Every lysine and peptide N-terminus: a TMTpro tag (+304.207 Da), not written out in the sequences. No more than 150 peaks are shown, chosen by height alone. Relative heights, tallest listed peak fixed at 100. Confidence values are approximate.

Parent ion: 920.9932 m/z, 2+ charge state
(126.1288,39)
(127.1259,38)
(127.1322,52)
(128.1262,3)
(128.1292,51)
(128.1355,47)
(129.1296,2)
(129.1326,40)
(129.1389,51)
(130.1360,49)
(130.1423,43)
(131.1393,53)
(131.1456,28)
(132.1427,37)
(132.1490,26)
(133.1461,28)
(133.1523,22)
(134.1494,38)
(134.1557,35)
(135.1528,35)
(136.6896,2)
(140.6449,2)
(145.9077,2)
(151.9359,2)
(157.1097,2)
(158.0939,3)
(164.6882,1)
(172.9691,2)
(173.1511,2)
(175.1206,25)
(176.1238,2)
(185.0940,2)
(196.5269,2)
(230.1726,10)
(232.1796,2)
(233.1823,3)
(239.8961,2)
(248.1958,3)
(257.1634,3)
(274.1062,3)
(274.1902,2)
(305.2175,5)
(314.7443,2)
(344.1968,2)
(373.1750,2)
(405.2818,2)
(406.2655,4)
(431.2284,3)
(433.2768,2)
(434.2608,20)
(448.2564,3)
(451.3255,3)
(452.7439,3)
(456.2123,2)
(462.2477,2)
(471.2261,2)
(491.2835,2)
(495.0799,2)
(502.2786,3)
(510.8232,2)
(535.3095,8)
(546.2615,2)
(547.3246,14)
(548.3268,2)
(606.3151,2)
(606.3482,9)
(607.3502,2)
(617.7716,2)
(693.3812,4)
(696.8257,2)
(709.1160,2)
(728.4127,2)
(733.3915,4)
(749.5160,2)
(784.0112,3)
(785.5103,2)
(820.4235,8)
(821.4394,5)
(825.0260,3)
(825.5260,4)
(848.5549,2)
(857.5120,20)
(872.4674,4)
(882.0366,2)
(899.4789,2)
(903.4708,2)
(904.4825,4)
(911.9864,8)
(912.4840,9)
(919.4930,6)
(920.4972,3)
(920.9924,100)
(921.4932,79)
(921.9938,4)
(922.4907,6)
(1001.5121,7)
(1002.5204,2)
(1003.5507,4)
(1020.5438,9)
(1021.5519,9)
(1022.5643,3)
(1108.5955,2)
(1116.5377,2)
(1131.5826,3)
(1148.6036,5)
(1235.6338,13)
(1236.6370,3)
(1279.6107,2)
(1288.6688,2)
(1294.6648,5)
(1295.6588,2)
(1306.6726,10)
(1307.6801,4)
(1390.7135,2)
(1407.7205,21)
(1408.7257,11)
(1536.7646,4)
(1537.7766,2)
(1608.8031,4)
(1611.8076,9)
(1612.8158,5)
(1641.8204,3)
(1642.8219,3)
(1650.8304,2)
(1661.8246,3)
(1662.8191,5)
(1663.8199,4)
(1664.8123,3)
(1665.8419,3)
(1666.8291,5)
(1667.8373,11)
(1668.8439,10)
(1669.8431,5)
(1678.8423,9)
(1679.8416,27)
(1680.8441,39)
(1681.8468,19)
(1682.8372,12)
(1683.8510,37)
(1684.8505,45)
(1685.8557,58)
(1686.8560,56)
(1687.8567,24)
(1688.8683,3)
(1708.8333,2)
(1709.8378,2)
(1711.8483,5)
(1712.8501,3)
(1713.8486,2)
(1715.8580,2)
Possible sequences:
* ETASQTVSGEVSSVR: 0.99
Monoisotopic mass: 1839.9499 Da; Share of listed intensity explained: 68%; Bonds covered: 11 of 14; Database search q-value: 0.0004; Observed mass: 1839.972 Da; Order not shown by the fragments: T6-V7, G9-E10
Ion assignments:
ion	m/z
parent++	920.99
parent++ 13C	921.49
reporter ion	131.14
reporter ion	127.13
reporter ion	128.13
reporter ion	129.14
reporter ion	130.14
reporter ion	128.14
reporter ion	130.14
reporter ion	129.13
reporter ion	126.13
reporter ion	134.15
reporter ion	127.13
reporter ion	132.14
reporter ion	135.15
reporter ion	134.16
reporter ion	133.15
reporter ion	131.15
reporter ion	132.15
y1	175.12
reporter ion	133.15
y14	1407.72
b1	434.26
y5	547.32
y12	1235.63
y14 13C	1408.73
y13	1306.67
y10	1020.54
parent-NH3++	912.48
y10 13C	1021.55
b3	606.35
y8	820.42
b2	535.31
parent-H2O++	911.99
parent++ 13C3	922.49
intact tag	305.22
y11	1148.60
b5	821.44
b10	1294.66
b6-H2O	904.48
b7-H2O	1003.55
y13 13C	1307.68
a1	406.27
y7	733.39
b4	693.38
parent++ 13C2	921.99
y11-NH3	1131.58
y1-NH3	158.09
y12 13C	1236.64
y4	448.26
y4-NH3	431.23
y2-NH3	257.16
reporter ion	128.13
y10 13C2	1022.56
internal SGE	274.11
b8	1108.60
y2	274.19
internal VSGE	373.18
b10 13C	1295.66
reporter ion	129.13
y5 13C	548.33
y3-NH3	344.20
y1 13C	176.12
y13-H2O	1288.67
y1-H2O	157.11
b3 13C	607.35

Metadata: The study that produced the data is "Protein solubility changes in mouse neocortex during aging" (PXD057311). Sample source (organism): Mus musculus. Sample conditions: run type: fraction series; material: neocortex; fraction: basic pH fraction 30. Protease for the digest: trypsin. Precursors were fragmented using HCD; instrument: Orbitrap Exploris 480.